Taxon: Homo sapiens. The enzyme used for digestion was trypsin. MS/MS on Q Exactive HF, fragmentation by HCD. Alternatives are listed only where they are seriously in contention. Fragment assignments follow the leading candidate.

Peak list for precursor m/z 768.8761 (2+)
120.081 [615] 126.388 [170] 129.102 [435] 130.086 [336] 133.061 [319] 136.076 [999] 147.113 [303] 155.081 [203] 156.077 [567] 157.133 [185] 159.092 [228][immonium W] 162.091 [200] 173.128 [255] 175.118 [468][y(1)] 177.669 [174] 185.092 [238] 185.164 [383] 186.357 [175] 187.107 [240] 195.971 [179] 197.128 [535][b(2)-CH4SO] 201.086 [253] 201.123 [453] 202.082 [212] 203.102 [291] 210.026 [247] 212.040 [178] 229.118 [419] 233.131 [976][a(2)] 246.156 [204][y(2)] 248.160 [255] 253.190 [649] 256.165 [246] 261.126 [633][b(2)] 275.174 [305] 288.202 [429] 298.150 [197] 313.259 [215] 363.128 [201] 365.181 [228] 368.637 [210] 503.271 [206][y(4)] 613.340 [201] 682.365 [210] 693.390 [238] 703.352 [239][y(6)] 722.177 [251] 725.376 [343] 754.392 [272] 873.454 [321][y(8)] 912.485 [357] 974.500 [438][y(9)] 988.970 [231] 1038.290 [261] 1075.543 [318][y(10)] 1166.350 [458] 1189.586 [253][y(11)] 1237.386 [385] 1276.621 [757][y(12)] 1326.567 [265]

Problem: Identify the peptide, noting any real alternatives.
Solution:
  M(ox)LSNTTAVAEAWAR (0.99)

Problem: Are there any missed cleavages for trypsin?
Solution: None present.

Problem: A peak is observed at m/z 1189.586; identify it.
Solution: The ion y(11) accounts for m/z 1189.586: the last 11 residues (NTTAVAEAWAR), charge 1+.

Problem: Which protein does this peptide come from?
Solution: Tubulin alpha-1C chain (TUBA1C, Q9BQE3), residues 377 to 390.